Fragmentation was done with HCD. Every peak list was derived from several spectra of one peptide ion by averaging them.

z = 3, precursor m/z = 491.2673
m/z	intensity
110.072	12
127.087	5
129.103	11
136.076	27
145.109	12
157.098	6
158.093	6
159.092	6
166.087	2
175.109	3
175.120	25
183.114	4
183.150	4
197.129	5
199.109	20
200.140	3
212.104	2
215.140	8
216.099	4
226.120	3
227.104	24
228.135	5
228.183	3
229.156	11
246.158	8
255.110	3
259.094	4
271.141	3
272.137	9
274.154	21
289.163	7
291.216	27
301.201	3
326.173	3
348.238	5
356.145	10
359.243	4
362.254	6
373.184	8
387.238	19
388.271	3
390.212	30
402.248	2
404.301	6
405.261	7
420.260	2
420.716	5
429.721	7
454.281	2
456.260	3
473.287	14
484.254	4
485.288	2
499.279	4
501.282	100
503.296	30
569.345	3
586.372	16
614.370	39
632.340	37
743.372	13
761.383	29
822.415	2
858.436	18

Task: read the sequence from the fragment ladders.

Precursor m/z 491.2673, charge 3+, neutral mass 1470.780 Da.

y ions in order from the C-terminus, measured from water plus a proton (19.018):
y1 175.120: +156.102 = R
y2 289.163: +114.043 = N
y3 390.212: +101.049 = T
y4 503.296: +113.084 = L/I
y5 632.340: +129.044 = E
y6 761.383: +129.043 = E
y7 858.436: +97.053 = P
MH+ minus the last y ion: 613.35 = an unread stretch

b-ion ladder, read starting at the N-terminus, from a single proton (1.007):
b1 274.154: +273.147 = E with the terminal +144.10
b2 387.238: +113.084 = L/I
b3 501.282: +114.044 = N
b4 614.370: +113.088 = L/I

Match: [+144.1021]-ELNLPEEITNR, calculated mass 1470.780 Da. Telling L from I takes more than these masses.

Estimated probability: 99%
Peak assignments:
175.12	y1
289.16	y2
390.21	y3
503.30	y4
632.34	y5
761.38	y6
858.44	y7
429.72	y7++
274.15	b1
387.24	b2
501.28	b3
614.37	b4
158.09	y1-NH3
272.14	y2-NH3
373.18	y3-NH3
485.29	y4-H2O
743.37	y6-H2O
420.72	y7-H2O++
484.25	b3-NH3
246.16	a1
359.24	a2
473.29	a3
586.37	a4
197.13	IT-H2O internal
199.11	PE-CO internal
200.14	LN-CO internal
215.14	IT internal
216.10	TN internal
227.10	PE internal
228.14	LN internal
259.09	EE internal
356.15	PEE internal
145.11	tag ion